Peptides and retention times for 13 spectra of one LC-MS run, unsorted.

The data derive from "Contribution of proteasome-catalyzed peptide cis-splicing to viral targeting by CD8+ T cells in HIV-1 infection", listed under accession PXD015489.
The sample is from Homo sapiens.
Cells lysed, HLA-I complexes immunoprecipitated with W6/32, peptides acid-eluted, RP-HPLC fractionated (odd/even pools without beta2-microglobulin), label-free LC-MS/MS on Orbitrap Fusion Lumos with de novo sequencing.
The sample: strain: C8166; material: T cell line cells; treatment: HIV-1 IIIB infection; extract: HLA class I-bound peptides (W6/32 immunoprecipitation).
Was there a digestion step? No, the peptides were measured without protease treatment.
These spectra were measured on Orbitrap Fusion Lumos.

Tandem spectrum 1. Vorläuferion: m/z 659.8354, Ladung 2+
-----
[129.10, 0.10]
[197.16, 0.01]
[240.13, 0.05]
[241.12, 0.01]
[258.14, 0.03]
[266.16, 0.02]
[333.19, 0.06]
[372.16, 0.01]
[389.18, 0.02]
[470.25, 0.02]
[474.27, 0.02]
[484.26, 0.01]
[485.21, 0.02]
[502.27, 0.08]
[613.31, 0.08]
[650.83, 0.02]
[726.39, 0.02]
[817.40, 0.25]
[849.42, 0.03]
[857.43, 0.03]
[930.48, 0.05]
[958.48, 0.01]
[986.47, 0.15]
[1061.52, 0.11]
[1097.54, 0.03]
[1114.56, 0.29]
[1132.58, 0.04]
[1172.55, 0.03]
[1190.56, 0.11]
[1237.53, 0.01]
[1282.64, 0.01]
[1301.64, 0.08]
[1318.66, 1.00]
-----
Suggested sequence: KEMLPSYHKW (0.99)
What each peak is:
- b2-H2O, 240.13
- b2-NH3, 241.12
- b2, 258.14
- HK internal, 266.16
- y2, 333.19
- b3-NH3, 372.16
- b3, 389.18
- y3, 470.25
- a4, 474.27
- b4-H2O, 484.26
- b4, 502.27
- PSYHK internal, 613.31
- p-H2O 2+, 650.83
- y6, 817.40
- b7, 849.42
- y7, 930.48
- a8, 958.48
- b8, 986.47
- y8, 1061.52
- b9-NH3, 1097.54
- b9, 1114.56
- y9-H2O, 1172.55
- y9, 1190.56
- p, 1318.66
RT: 33.1 min

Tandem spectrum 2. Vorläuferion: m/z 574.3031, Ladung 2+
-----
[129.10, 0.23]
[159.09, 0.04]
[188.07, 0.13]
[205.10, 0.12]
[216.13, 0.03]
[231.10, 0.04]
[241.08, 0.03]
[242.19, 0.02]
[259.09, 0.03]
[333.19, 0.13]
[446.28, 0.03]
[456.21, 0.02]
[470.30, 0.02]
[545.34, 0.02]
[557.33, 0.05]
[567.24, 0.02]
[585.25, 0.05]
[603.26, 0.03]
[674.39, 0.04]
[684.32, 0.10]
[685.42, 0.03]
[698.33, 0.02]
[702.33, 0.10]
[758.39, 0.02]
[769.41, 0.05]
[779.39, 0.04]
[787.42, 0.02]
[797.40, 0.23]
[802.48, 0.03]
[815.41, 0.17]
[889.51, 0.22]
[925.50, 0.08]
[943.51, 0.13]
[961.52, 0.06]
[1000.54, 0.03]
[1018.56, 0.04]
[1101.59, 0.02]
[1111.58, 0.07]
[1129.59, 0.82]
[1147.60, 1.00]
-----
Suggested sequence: EESKEVIKW (0.99)
What each peak is:
- immonium W, 159.09
- y1, 205.10
- a2, 231.10
- b2-H2O, 241.08
- b2, 259.09
- y2, 333.19
- y3, 446.28
- b4-H2O, 456.21
- KEVI internal, 470.30
- y4, 545.34
- b5-H2O, 585.25
- b5, 603.26
- y5, 674.39
- b6-H2O, 684.32
- b6, 702.33
- a7, 787.42
- b7-H2O, 797.40
- y6, 802.48
- b7, 815.41
- y7, 889.51
- b8-H2O, 925.50
- b8, 943.51
- y8, 1018.56
- p, 1147.60
RT: 35.8 min

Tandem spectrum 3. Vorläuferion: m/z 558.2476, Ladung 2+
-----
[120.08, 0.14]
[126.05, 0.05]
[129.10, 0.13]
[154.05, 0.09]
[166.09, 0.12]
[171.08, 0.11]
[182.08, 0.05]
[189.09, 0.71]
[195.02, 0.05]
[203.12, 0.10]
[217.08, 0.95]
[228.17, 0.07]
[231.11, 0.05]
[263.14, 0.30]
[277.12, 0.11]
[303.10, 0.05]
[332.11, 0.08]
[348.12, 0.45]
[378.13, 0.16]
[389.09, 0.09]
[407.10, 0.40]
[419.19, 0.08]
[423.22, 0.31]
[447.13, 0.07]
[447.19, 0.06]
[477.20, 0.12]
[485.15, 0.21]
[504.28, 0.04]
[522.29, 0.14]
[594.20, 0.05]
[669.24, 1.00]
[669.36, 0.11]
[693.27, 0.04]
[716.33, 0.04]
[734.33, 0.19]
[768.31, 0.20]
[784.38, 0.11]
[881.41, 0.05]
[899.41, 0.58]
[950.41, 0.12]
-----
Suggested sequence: SEDDFVKEF (0.99)
What each peak is:
- immonium F, 120.08
- y1, 166.09
- a2, 189.09
- b2, 217.08
- VK internal, 228.17
- y2-H2O, 277.12
- b3, 332.11
- DDF internal, 378.13
- y3, 423.22
- b4, 447.13
- DDFV internal, 477.20
- y4-H2O, 504.28
- y4, 522.29
- b5, 594.20
- y5, 669.36
- b6, 693.27
- y6, 784.38
- y7-H2O, 881.41
- y7, 899.41
- b8, 950.41
RT: 54.9 min

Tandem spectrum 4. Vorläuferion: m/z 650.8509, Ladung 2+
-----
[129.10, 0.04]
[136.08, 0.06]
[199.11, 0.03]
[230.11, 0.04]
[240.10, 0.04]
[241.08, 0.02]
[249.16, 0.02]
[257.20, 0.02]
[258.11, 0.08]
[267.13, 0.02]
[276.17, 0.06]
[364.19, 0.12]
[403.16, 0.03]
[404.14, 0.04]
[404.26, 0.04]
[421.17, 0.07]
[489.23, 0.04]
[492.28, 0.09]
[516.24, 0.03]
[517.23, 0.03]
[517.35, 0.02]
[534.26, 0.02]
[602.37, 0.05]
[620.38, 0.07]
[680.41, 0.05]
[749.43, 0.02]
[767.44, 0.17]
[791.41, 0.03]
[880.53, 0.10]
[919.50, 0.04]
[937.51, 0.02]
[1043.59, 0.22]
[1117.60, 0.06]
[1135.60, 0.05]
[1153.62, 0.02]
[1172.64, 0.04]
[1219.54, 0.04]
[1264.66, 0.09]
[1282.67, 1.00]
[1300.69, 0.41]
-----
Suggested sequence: QEYIFKKPTF (0.99)
What each peak is:
- immonium Y, 136.08
- PT internal, 199.11
- a2, 230.11
- b2-H2O, 240.10
- b2-NH3, 241.08
- KK internal, 257.20
- b2, 258.11
- y2, 267.13
- FK internal, 276.17
- y3, 364.19
- b3-H2O, 403.16
- b3-NH3, 404.14
- FKK internal, 404.26
- b3, 421.17
- y4, 492.28
- b4-H2O, 516.24
- b4-NH3, 517.23
- IFKK internal, 517.35
- b4, 534.26
- y5-H2O, 602.37
- y5, 620.38
- y6-H2O, 749.43
- y6, 767.44
- b6-H2O, 791.41
- y7, 880.53
- b7-H2O, 919.50
- b7, 937.51
- y8, 1043.59
- b9-H2O, 1117.60
- b9, 1135.60
- y9, 1172.64
- p, 1300.69
RT: 44.3 min

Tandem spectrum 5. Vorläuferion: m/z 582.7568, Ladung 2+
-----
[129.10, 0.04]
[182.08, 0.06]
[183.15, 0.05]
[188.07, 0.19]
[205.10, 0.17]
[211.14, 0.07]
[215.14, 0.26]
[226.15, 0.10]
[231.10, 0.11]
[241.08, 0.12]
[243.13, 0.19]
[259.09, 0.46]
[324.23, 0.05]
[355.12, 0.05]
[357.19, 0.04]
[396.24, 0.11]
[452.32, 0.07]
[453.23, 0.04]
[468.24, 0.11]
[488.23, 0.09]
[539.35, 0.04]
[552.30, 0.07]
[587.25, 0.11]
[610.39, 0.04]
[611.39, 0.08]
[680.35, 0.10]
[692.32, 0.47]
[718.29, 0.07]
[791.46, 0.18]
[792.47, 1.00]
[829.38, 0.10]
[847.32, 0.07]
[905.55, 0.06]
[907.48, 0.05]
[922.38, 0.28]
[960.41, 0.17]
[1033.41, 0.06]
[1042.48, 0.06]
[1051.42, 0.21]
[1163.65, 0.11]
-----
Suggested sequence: IEDDPKMMW (0.99)
What each peak is:
- y1, 205.10
- a2, 215.14
- b2, 243.13
- PKM internal, 357.19
- PKMM internal, 488.23
- y5, 692.32
- b7, 829.38
- y7, 922.38
- b8, 960.41
- y8-H2O, 1033.41
- y8, 1051.42
Probably mixed in: EENLQVMRF (2+, m/z 583.29): b2 259.09, y3 453.23, y4 552.30, y5 680.35, y7 907.48
RT: 55.4 min

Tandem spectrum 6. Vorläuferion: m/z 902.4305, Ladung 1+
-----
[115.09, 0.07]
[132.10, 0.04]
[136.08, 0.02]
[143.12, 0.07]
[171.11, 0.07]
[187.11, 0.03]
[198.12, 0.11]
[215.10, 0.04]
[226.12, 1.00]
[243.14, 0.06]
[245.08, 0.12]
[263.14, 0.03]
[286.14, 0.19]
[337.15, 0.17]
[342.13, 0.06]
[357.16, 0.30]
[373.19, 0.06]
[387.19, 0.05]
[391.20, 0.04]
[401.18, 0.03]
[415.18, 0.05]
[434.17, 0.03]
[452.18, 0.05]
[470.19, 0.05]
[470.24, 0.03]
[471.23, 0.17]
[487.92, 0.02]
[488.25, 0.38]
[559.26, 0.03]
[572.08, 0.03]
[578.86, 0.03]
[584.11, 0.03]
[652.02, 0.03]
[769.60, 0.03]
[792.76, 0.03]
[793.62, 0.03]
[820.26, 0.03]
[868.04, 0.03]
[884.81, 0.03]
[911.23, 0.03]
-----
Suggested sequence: AVDEPQML (0.99)
What each peak is:
- y1, 132.10
- a2, 143.12
- b2, 171.11
- y2, 263.14
- b3, 286.14
- DEP internal, 342.13
- PQM internal, 357.16
- y3-H2O, 373.19
- a4, 387.19
- y3, 391.20
- b4, 415.18
- DEPQ internal, 470.19
- y4-H2O, 470.24
- y4-NH3, 471.23
- y4, 488.25
RT: 52.6 min

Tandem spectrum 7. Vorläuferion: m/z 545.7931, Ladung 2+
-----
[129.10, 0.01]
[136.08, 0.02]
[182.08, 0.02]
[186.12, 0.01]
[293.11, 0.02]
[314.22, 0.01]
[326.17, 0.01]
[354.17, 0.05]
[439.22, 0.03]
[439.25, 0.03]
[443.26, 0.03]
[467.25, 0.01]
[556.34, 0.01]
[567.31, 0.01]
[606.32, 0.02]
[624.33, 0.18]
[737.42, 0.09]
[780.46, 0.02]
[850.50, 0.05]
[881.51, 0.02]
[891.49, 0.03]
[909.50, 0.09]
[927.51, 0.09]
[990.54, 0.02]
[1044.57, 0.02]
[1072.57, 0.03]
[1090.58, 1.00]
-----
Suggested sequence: (-17.03)-QELIGKKEY (0.99)
What each peak is:
- immonium Y, 136.08
- y1, 182.08
- y2-H2O, 293.11
- GKK internal, 314.22
- a3, 326.17
- b3, 354.17
- y3, 439.22
- a4, 439.25
- GKKE internal, 443.26
- b4, 467.25
- y4, 567.31
- y5-H2O, 606.32
- y5, 624.33
- y6, 737.42
- b7, 780.46
- y7, 850.50
- a8, 881.51
- b8-H2O, 891.49
- b8, 909.50
- p, 1090.58
RT: 37.1 min

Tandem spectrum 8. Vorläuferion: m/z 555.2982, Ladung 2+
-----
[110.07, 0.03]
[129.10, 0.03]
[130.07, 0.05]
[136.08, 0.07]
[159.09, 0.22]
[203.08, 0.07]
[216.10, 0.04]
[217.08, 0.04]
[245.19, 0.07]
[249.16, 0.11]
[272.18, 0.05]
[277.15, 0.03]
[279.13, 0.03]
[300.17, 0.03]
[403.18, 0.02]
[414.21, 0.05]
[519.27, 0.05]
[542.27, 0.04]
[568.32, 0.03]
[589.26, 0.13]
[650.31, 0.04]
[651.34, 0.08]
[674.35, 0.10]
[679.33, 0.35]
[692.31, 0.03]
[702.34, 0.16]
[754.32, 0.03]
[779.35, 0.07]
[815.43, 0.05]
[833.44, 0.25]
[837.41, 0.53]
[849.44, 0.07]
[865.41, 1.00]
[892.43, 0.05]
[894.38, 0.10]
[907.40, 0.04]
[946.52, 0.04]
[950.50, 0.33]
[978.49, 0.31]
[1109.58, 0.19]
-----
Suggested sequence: YLHQHWIL (0.99)
What each peak is:
- immonium H, 110.07
- immonium Y, 136.08
- immonium W, 159.09
- y2, 245.19
- a2, 249.16
- WI-CO internal, 272.18
- b2, 277.15
- WI internal, 300.17
- HQH internal, 403.18
- b3, 414.21
- b4, 542.27
- y4, 568.32
- HQHW internal, 589.26
- a5, 651.34
- b5, 679.33
- y6, 833.44
- a6, 837.41
- b6, 865.41
- y7, 946.52
- a7, 950.50
- b7, 978.49
- p, 1109.58
RT: 48.6 min

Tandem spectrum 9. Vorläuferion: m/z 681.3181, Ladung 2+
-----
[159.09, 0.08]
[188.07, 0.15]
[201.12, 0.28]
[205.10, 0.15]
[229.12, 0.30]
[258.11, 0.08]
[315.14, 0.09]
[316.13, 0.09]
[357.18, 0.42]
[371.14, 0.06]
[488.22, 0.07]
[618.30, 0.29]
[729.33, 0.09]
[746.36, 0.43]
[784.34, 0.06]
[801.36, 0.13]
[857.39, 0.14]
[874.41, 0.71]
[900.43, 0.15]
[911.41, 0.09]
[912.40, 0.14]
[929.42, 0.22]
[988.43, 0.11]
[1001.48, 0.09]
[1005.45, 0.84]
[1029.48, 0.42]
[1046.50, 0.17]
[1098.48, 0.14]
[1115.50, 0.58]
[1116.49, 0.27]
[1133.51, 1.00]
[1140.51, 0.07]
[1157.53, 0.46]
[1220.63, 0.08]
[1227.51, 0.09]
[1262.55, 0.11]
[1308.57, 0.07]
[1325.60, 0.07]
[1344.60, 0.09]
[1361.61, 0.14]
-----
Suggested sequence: VEQMQQREQW (0.99)
What each peak is:
- immonium W, 159.09
- a2, 201.12
- y1, 205.10
- b2, 229.12
- EQ internal, 258.11
- y2-H2O, 315.14
- y2-NH3, 316.13
- b3, 357.18
- b4, 488.22
- y4, 618.30
- y5-NH3, 729.33
- y5, 746.36
- y6-NH3, 857.39
- y6, 874.41
- b7, 900.43
- y7-NH3, 988.43
- a8, 1001.48
- y7, 1005.45
- b8, 1029.48
- y8-H2O, 1115.50
- y8-NH3, 1116.49
- y8, 1133.51
- b9-NH3, 1140.51
- b9, 1157.53
- y9, 1262.55
- p, 1361.61
RT: 33.2 min

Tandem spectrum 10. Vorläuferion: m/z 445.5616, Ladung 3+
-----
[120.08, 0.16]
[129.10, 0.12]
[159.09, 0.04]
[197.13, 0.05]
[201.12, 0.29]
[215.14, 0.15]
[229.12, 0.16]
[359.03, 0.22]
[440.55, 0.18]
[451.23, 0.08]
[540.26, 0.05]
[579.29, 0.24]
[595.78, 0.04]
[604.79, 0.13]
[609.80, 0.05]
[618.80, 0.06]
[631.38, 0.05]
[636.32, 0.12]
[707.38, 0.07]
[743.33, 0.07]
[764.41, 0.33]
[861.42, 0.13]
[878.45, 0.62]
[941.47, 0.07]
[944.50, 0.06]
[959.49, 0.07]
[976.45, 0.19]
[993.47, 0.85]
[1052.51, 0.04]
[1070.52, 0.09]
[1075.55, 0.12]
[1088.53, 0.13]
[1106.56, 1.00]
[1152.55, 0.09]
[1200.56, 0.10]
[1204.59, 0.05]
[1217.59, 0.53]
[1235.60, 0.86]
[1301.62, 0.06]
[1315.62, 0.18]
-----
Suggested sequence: VEIDNGKQREF (0.99)
What each peak is:
- immonium F, 120.08
- a2, 201.12
- b2, 229.12
- y3, 451.23
- y4, 579.29
- y5, 707.38
- y6, 764.41
- y7-NH3, 861.42
- y7, 878.45
- y8-NH3, 976.45
- y8, 993.47
- y9, 1106.56
- b10-NH3, 1152.55
- y10-H2O, 1217.59
- y10, 1235.60
RT: 29.0 min

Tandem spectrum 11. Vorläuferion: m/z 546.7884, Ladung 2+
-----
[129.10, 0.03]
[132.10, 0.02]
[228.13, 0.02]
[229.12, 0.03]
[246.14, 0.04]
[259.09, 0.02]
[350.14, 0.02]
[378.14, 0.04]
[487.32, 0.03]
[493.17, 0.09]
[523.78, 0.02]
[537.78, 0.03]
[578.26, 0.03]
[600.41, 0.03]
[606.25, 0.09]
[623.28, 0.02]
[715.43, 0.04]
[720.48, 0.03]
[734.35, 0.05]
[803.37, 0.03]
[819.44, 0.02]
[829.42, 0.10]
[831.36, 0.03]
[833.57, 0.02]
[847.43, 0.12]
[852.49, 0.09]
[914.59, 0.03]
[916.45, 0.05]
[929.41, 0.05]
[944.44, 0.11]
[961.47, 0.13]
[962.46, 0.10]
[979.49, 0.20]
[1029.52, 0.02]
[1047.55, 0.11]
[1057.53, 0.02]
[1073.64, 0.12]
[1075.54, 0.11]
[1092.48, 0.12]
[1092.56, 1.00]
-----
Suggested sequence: (-17.03)-QEHDLKLNL (0.99)
What each peak is:
- y1, 132.10
- y2-H2O, 228.13
- y2-NH3, 229.12
- y2, 246.14
- a3, 350.14
- b3, 378.14
- y4, 487.32
- b4, 493.17
- p-H2O 2+, 537.78
- a5, 578.26
- y5, 600.41
- b5, 606.25
- y6, 715.43
- b6, 734.35
- a7, 819.44
- b7-H2O, 829.42
- b7, 847.43
- y7, 852.49
- b8-NH3, 944.44
- b8, 961.47
- p, 1092.56
RT: 53.0 min

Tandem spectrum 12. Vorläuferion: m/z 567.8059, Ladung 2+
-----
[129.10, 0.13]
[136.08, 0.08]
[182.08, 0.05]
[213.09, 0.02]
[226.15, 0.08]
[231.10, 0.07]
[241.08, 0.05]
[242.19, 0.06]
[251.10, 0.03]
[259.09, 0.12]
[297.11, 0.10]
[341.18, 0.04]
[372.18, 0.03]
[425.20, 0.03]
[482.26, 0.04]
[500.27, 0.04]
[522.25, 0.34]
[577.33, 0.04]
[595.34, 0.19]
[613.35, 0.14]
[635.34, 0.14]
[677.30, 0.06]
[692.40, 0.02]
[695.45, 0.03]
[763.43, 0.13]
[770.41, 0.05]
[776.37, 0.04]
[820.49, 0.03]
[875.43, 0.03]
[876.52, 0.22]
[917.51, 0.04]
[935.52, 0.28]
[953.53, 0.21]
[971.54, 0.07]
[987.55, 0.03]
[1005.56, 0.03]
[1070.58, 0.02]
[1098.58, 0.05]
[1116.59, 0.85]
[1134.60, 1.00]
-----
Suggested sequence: EELKIPKDY (0.99)
What each peak is:
- immonium Y, 136.08
- y1, 182.08
- PK internal, 226.15
- a2, 231.10
- b2-H2O, 241.08
- LK internal, 242.19
- b2, 259.09
- y2, 297.11
- PKD internal, 341.18
- b3, 372.18
- y3, 425.20
- b4-H2O, 482.26
- b4, 500.27
- y4, 522.25
- b5-H2O, 595.34
- b5, 613.35
- y5, 635.34
- b6-H2O, 692.40
- y6, 763.43
- b7-H2O, 820.49
- y7, 876.52
- b8-H2O, 935.52
- b8, 953.53
- y8-H2O, 987.55
- y8, 1005.56
- p, 1134.60
RT: 37.6 min

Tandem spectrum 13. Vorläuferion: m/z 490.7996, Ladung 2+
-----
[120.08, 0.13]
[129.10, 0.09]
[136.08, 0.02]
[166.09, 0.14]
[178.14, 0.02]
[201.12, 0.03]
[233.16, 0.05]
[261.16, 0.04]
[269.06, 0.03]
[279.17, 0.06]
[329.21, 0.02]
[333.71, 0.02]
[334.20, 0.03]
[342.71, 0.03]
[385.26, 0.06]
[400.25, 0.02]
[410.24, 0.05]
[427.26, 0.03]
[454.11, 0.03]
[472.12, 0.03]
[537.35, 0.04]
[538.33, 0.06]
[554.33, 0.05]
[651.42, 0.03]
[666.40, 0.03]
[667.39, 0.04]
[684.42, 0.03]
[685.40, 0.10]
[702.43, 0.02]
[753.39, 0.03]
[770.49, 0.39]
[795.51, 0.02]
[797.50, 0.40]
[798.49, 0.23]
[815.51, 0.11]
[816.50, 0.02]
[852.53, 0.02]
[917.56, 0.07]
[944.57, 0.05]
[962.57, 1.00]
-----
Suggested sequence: QGKLKFLF (0.99)
What each peak is:
- immonium F, 120.08
- y1, 166.09
- y2-H2O, 261.16
- y2, 279.17
- b6-H2O 2+, 342.71
- b4-NH3, 410.24
- b4, 427.26
- b5-H2O, 537.35
- b5-NH3, 538.33
- y4, 554.33
- b6-H2O, 684.42
- b6-NH3, 685.40
- b6, 702.43
- y6, 795.51
- b7-H2O, 797.50
- b7-NH3, 798.49
- b7, 815.51
- y7, 852.53
RT: 50.2 min